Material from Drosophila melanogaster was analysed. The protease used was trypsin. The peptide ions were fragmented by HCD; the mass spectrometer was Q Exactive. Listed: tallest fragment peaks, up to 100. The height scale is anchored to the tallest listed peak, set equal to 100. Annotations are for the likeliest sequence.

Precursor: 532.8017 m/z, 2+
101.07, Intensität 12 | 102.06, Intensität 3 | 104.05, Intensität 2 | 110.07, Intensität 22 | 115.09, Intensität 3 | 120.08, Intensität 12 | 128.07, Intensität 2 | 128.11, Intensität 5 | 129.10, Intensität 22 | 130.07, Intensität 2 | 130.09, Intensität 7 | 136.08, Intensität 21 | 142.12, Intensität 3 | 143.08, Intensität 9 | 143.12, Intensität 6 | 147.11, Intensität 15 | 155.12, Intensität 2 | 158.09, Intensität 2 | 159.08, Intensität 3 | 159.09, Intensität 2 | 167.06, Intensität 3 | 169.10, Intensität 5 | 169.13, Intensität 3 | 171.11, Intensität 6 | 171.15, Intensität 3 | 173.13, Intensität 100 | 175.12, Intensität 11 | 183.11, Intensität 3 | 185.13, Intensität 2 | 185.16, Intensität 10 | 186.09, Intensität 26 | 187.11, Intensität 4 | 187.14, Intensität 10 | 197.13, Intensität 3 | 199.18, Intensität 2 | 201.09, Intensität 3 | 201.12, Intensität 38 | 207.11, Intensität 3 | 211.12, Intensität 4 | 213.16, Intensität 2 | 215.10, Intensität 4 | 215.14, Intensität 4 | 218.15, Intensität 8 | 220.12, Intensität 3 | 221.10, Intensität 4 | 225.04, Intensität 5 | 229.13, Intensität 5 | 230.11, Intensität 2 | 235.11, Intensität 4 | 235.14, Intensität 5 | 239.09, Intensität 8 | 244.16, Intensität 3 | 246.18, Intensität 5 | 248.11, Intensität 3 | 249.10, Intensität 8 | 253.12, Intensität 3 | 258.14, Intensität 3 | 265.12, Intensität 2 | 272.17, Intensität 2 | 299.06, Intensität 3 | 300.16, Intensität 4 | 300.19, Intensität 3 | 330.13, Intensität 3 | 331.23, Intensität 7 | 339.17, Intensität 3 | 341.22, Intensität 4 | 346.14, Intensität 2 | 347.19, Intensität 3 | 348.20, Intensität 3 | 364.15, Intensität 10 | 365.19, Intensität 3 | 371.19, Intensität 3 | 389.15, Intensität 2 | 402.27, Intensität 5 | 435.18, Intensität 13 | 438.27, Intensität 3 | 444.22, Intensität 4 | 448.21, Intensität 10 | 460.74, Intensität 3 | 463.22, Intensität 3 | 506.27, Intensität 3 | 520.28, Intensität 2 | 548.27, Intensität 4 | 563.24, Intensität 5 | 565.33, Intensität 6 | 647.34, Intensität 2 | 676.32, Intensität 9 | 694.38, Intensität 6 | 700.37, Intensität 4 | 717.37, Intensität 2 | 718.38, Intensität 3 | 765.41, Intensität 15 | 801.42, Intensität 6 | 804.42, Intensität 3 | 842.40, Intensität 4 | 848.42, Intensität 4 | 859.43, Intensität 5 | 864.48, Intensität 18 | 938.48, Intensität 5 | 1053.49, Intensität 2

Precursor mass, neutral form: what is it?
That works out to 1063.589 Da: (m/z − 1.00728) × 2.

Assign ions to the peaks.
{"E immonium": 102.06, "y1-H2O": 129.10, "y1-NH3": 130.09, "Y immonium": 136.08, "y1": 147.11, "a2": 173.13, "b2-H2O": 183.11, "b2": 201.12, "y2": 218.15, "int VAE": 300.16, "b3": 300.19, "y3": 331.23, "int AEY-H2O": 346.14, "int AEY": 364.15, "y4": 402.27, "int AEYA": 435.18, "y5": 565.33, "y6": 694.38, "y7": 765.41, "y8": 864.48}

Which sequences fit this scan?
TVVAEYAIAK
Posterior probability: 0.99
Other possibilities: -